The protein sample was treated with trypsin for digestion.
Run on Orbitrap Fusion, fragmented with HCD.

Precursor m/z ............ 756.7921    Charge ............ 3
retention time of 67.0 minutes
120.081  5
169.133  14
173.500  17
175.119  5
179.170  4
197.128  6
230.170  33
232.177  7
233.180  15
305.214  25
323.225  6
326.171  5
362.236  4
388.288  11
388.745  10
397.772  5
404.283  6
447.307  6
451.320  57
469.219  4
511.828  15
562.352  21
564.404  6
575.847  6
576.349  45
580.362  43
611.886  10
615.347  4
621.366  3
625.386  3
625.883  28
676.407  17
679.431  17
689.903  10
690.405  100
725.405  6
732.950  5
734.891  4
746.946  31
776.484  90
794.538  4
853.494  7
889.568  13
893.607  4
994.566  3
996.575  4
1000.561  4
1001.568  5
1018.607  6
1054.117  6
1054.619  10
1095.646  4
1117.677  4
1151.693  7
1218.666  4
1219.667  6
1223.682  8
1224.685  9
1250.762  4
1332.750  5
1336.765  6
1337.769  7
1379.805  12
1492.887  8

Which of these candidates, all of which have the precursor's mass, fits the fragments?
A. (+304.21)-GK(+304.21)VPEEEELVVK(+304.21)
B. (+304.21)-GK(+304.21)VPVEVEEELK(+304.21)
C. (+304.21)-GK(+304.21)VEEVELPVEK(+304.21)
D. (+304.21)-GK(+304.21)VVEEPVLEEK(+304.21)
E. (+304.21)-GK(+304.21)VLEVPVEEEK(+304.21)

Pick C, (+304.21)-GK(+304.21)VEEVELPVEK(+304.21). Matched b and y ions per candidate: 6 for A, 7 for B, 22 for C, 10 for D and 7 for E.

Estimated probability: 0.99
Peak identities: 690.405 b7²⁺ | 776.484 y4 | 451.320 y1 | 576.349 b5²⁺ | 580.362 y2 | 746.946 b8²⁺ | 625.883 b6²⁺ | 305.214 intact tag | 562.352 y2-H2O | 679.431 y3 | 511.828 b4²⁺ | 169.133 int(PV-CO) | 889.568 y5 | 1379.805 b7 | 388.745 y4²⁺ | 1492.887 b8 | 1151.693 b5 | 1018.607 y6 | 197.128 int(PV) | 447.307 b3²⁺ | 326.171 int(PVE) | 397.772 b2²⁺ | 1250.762 b6 | 794.538 b2 | 1117.677 y7 | 615.347 y8-NH3²⁺ | 362.236 b1 | 893.607 b3